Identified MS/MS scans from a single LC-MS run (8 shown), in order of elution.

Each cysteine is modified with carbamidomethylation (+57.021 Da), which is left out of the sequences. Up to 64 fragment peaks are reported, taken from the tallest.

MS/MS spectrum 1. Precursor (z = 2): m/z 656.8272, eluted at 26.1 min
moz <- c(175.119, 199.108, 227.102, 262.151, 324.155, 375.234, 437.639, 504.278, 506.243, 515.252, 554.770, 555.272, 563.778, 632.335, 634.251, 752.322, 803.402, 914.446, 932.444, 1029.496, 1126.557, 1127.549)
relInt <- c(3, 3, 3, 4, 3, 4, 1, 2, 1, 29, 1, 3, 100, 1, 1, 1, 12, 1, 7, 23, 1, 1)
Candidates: {"VSPPEGNQEISR": "99%"}
PTMs: none
Cleavages seen: 9 of 11
Annotation: y1+ = 175.119 | int(PE-CO) = 199.108 | int(PE) = 227.102 | y2+ = 262.151 | int(PPE) = 324.155 | y3+ = 375.234 | y4+ = 504.278 | y9-H2O++ = 506.243 | y9++ = 515.252 | y10-H2O++ = 554.770 | y10++ = 563.778 | y5+ = 632.335 | y7+ = 803.402 | y8+ = 932.444 | y9+ = 1029.496 | y10+ = 1126.557

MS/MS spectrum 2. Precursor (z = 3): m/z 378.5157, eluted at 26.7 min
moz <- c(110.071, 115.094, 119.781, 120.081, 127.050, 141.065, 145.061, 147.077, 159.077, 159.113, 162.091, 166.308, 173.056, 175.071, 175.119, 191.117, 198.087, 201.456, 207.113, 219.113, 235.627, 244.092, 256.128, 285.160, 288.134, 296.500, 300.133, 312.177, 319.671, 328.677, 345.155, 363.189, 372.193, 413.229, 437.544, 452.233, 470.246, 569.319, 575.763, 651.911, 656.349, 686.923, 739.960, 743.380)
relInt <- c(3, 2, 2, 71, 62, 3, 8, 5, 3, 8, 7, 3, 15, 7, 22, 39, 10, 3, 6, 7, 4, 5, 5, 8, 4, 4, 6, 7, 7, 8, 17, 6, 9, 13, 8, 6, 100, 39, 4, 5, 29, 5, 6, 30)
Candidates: {"GDAFSSVGTHR": "99%"}
PTMs: none
Cleavages seen: 9 of 10
Annotation: H immonium = 110.071 | F immonium = 120.081 | int(GT-H2O) = 141.065 | a2+ = 145.061 | int(SS-CO) = 147.077 | int(GT) = 159.077 | b2+ = 173.056 | int(SS) = 175.071 | y1+ = 175.119 | int(AF-CO) = 191.117 | y3++ = 207.113 | int(AF) = 219.113 | y4++ = 235.627 | b3+ = 244.092 | y5++ = 285.160 | y2+ = 312.177 | y6-H2O++ = 319.671 | y6++ = 328.677 | y7-H2O++ = 363.189 | y7++ = 372.193 | y3+ = 413.229 | y4-H2O+ = 452.233 | y4+ = 470.246 | y5+ = 569.319 | y6+ = 656.349 | y7+ = 743.380

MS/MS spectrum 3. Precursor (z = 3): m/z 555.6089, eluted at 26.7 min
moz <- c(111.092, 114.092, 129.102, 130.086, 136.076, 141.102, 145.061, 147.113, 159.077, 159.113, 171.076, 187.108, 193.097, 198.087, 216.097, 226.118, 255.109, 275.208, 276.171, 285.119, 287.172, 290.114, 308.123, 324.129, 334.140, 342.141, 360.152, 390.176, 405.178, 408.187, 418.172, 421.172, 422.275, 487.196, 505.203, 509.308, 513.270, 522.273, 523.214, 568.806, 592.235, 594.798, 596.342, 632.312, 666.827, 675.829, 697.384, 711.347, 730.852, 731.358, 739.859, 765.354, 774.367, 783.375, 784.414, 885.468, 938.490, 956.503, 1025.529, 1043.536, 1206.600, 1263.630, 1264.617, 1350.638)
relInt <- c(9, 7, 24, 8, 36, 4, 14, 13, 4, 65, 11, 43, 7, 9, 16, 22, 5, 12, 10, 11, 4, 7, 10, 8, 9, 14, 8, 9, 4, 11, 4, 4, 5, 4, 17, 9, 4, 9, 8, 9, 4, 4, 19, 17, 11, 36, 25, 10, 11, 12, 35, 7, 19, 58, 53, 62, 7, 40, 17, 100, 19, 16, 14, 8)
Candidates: {"VSGASGYSATSTSSFKK": "99%"}
PTMs: none
Cleavages seen: 16 of 16
Annotation: y1-H2O+ = 129.102 | y1-NH3+ = 130.086 | Y immonium = 136.076 | int(SG) = 145.061 | y1+ = 147.113 | int(AS) = 159.077 | a2+ = 159.113 | b2+ = 187.108 | int(SGA-H2O) = 198.087 | int(SGA) = 216.097 | b3-H2O+ = 226.118 | y2+ = 275.208 | int(FK) = 276.171 | int(SGY-H2O) = 290.114 | int(SGY) = 308.123 | y3+ = 422.275 | y4+ = 509.308 | y10-H2O++ = 513.270 | y10++ = 522.273 | y11-H2O++ = 594.798 | y5+ = 596.342 | y12++ = 632.312 | y13-H2O++ = 666.827 | y13++ = 675.829 | y6+ = 697.384 | y14++ = 711.347 | y15-H2O++ = 730.852 | y15-H2O++ isotope = 731.358 | y15++ = 739.859 | y16-H2O++ = 774.367 | y16++ = 783.375 | y7+ = 784.414 | y8+ = 885.468 | y9-H2O+ = 938.490 | y9+ = 956.503 | y10-H2O+ = 1025.529 | y10+ = 1043.536 | y11+ = 1206.600 | y12+ = 1263.630

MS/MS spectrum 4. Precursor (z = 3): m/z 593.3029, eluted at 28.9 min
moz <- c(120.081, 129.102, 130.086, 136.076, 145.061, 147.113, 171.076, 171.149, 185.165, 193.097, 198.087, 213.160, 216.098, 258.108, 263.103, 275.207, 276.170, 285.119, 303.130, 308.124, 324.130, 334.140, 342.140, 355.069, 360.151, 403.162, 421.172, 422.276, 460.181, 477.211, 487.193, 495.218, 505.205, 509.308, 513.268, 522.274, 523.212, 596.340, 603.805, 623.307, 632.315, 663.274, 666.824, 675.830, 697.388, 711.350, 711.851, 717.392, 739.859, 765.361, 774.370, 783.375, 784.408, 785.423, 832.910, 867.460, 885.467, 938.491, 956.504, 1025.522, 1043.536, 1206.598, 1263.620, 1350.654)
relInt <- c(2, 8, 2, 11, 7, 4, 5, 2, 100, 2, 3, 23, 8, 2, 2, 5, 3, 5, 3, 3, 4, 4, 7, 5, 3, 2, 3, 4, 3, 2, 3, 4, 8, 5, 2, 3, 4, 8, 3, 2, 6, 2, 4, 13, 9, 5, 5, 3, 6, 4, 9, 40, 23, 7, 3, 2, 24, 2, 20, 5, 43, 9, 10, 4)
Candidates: {"LVSGASGYSATSTSSFKK": "99%"}
PTMs: none
Cleavages seen: 16 of 17
Annotation: F immonium = 120.081 | y1-H2O+ = 129.102 | y1-NH3+ = 130.086 | Y immonium = 136.076 | int(SG) = 145.061 | y1+ = 147.113 | a2+ = 185.165 | int(SGA-H2O) = 198.087 | b2+ = 213.160 | int(SGA) = 216.098 | y2+ = 275.207 | int(FK) = 276.170 | int(SGAS) = 303.130 | int(SGY) = 308.124 | y3+ = 422.276 | y4+ = 509.308 | y10-H2O++ = 513.268 | y10++ = 522.274 | y5+ = 596.340 | y11++ = 603.805 | y12-H2O++ = 623.307 | y12++ = 632.315 | y13-H2O++ = 666.824 | y13++ = 675.830 | y6+ = 697.388 | y14++ = 711.350 | y14++ isotope = 711.851 | y15++ = 739.859 | y16-H2O++ = 774.370 | y16++ = 783.375 | y17++ = 832.910 | y8-H2O+ = 867.460 | y8+ = 885.467 | y9-H2O+ = 938.491 | y9+ = 956.504 | y10-H2O+ = 1025.522 | y10+ = 1043.536 | y11+ = 1206.598 | y12+ = 1263.620 | y13+ = 1350.654

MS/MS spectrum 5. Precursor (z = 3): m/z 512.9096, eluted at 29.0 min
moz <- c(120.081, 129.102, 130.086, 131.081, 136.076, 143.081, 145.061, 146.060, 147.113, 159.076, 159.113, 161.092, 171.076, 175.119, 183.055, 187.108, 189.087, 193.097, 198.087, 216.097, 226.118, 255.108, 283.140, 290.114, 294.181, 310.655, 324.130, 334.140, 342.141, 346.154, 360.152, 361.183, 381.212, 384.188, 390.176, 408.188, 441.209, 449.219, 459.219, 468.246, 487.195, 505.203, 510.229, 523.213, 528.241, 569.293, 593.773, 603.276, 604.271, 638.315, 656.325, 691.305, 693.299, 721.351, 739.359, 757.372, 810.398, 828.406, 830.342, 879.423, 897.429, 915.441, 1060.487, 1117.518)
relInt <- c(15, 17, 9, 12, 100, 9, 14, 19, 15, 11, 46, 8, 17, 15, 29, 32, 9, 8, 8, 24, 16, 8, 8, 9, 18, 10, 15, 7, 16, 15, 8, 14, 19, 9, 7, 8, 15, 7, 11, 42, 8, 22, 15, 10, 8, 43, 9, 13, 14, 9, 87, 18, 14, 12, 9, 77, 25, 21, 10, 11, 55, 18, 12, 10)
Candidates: {"VSGASGYSATSTSSFK": "99%"}
PTMs: none
Cleavages seen: 11 of 15
Annotation: F immonium = 120.081 | y1-H2O+ = 129.102 | y1-NH3+ = 130.086 | int(AS-CO) = 131.081 | Y immonium = 136.076 | int(SG) = 145.061 | y1+ = 147.113 | int(AS) = 159.076 | a2+ = 159.113 | int(TS-CO) = 161.092 | int(TS-H2O) = 171.076 | b2+ = 187.108 | int(TS) = 189.087 | int(SGA-H2O) = 198.087 | int(SGA) = 216.097 | b3-H2O+ = 226.118 | y2+ = 294.181 | y3+ = 381.212 | b5-H2O+ = 384.188 | b6-H2O+ = 441.209 | y9-H2O++ = 449.219 | b6+ = 459.219 | y4+ = 468.246 | y5+ = 569.293 | b7-H2O+ = 604.271 | y6-H2O+ = 638.315 | y6+ = 656.325 | b8-H2O+ = 691.305 | y7-H2O+ = 739.359 | y7+ = 757.372 | y8-H2O+ = 810.398 | y8+ = 828.406 | y9-H2O+ = 897.429 | y9+ = 915.441 | y10-H2O+ = 1060.487 | y11-H2O+ = 1117.518

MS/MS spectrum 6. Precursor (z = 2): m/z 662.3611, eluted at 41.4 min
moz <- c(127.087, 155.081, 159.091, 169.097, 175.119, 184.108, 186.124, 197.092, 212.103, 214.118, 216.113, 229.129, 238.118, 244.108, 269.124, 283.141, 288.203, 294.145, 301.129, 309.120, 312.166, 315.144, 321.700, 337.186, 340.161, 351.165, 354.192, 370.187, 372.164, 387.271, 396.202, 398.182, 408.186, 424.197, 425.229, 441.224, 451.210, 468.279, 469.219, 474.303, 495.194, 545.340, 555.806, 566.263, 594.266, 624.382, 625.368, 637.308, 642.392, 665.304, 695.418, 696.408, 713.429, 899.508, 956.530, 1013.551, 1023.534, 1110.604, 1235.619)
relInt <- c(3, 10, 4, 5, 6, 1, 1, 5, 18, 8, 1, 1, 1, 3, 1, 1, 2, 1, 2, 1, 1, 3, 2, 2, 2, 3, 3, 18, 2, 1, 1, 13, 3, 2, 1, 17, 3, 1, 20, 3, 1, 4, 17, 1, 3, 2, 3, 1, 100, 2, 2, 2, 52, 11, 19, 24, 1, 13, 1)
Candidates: {"VNPGGWAPASVLR": "98%"}
PTMs: none
Cleavages seen: 11 of 12
Annotation: int(PG-CO) = 127.087 | int(PG) = 155.081 | W immonium = 159.091 | int(AP) = 169.097 | y1+ = 175.119 | int(NP-CO) = 184.108 | a2+ = 186.124 | b2-NH3+ = 197.092 | int(NP) = 212.103 | b2+ = 214.118 | int(GW-CO) = 216.113 | int(GW) = 244.108 | int(NPG) = 269.124 | y2+ = 288.203 | b3-NH3+ = 294.145 | int(GGW) = 301.129 | int(GWA) = 315.144 | y6++ = 321.700 | b4-NH3+ = 351.165 | int(GGWA) = 372.164 | y3+ = 387.271 | int(PGGW) = 398.182 | b5-NH3+ = 408.186 | int(PASVL) = 468.279 | int(PGGWA) = 469.219 | y4+ = 474.303 | y5+ = 545.340 | y11++ = 555.806 | b6-NH3+ = 594.266 | y6-H2O+ = 624.382 | y6-NH3+ = 625.368 | y6+ = 642.392 | b7-NH3+ = 665.304 | y7-H2O+ = 695.418 | y7-NH3+ = 696.408 | y7+ = 713.429 | y8+ = 899.508 | y9+ = 956.530 | y10+ = 1013.551 | y11+ = 1110.604

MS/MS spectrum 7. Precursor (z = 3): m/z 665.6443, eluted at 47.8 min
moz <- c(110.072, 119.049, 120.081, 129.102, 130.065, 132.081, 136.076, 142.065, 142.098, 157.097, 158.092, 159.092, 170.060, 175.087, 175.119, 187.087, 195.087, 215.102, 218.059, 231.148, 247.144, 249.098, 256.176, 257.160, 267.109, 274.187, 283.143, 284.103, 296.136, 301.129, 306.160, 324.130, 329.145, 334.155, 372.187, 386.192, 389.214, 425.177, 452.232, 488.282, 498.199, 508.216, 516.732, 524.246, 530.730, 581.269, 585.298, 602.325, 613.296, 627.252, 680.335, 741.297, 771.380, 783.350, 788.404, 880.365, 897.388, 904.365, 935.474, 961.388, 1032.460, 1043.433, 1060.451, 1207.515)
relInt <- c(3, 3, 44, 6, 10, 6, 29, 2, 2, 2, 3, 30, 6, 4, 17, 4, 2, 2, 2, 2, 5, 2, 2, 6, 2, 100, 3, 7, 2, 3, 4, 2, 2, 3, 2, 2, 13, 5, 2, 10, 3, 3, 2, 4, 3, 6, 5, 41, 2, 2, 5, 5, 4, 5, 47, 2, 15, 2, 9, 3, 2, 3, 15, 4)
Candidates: {"VTGHEVCNYFWNVDVR": "99%"}
PTMs: only the fixed ones
Cleavages seen: 10 of 15
Annotation: H immonium = 110.072 | F immonium = 120.081 | Y immonium = 136.076 | y1-NH3+ = 158.092 | W immonium = 159.092 | y1+ = 175.119 | int(GH) = 195.087 | int(VD) = 215.102 | int(HE-H2O) = 249.098 | y2-H2O+ = 256.176 | y2-NH3+ = 257.160 | int(HE) = 267.109 | y2+ = 274.187 | int(TGH) = 296.136 | int(WN) = 301.129 | int(FW-CO) = 306.160 | int(GHE) = 324.130 | int(NVD) = 329.145 | int(FW) = 334.155 | y3-NH3+ = 372.187 | y6-NH3++ = 386.192 | y3+ = 389.214 | int(TGHE) = 425.177 | y4+ = 488.282 | b5+ = 524.246 | b9++ = 530.730 | y5-NH3+ = 585.298 | y5+ = 602.325 | y6-NH3+ = 771.380 | b7+ = 783.350 | y6+ = 788.404 | b8-NH3+ = 880.365 | b8+ = 897.388 | y7+ = 935.474 | a9+ = 1032.460 | b9-NH3+ = 1043.433 | b9+ = 1060.451 | b10+ = 1207.515

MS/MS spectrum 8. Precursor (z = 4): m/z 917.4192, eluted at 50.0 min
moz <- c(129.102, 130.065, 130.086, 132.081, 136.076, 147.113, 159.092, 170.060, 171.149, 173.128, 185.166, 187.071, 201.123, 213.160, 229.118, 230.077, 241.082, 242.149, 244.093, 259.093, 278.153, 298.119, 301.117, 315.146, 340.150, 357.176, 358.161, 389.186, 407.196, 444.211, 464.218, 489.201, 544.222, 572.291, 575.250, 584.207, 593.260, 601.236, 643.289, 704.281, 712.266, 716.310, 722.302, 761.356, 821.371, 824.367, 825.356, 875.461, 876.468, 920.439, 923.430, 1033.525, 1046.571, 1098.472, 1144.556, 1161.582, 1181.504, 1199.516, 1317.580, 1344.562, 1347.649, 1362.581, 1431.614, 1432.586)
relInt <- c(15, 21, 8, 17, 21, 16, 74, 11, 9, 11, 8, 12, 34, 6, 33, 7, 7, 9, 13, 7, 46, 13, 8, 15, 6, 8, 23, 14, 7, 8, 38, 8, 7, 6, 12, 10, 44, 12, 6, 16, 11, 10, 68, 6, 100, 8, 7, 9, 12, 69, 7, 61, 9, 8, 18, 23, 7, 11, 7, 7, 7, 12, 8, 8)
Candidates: {"VEEMVQNHMTYSLQDVGGDANWQLVVEEGEMK selected as M+1": "90%"}
PTMs: none
Cleavages seen: 17 of 31
Annotation: y1-H2O+ = 129.102 | y1-NH3+ = 130.086 | Y immonium = 136.076 | y1+ = 147.113 | W immonium = 159.092 | int(LV-CO) = 185.166 | int(DA) = 187.071 | a2+ = 201.123 | int(LV) = 213.160 | b2+ = 229.118 | int(GGD) = 230.077 | int(EE-H2O) = 241.082 | int(LQ) = 242.149 | int(QD) = 244.093 | int(EE) = 259.093 | y2+ = 278.153 | int(DAN) = 301.117 | int(WQ) = 315.146 | b3-H2O+ = 340.150 | int(LQD) = 357.176 | b3+ = 358.161 | y3-H2O+ = 389.186 | y3+ = 407.196 | int(SLQD) = 444.211 | y4+ = 464.218 | b4+ = 489.201 | y10-H2O++ = 572.291 | y5-H2O+ = 575.250 | y5+ = 593.260 | b12-H2O++ = 716.310 | y6+ = 722.302 | y7+ = 821.371 | y8+ = 920.439 | y9+ = 1033.525 | b9+ = 1098.472 | y10-NH3+ = 1144.556 | y10+ = 1161.582 | b10-H2O+ = 1181.504 | b10+ = 1199.516 | b11-H2O+ = 1344.562 | y11+ = 1347.649 | b11+ = 1362.581 | b12-H2O+ = 1431.614 | b12-NH3+ = 1432.586

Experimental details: The sample under study is from Homo sapiens. Fragmentation = HCD.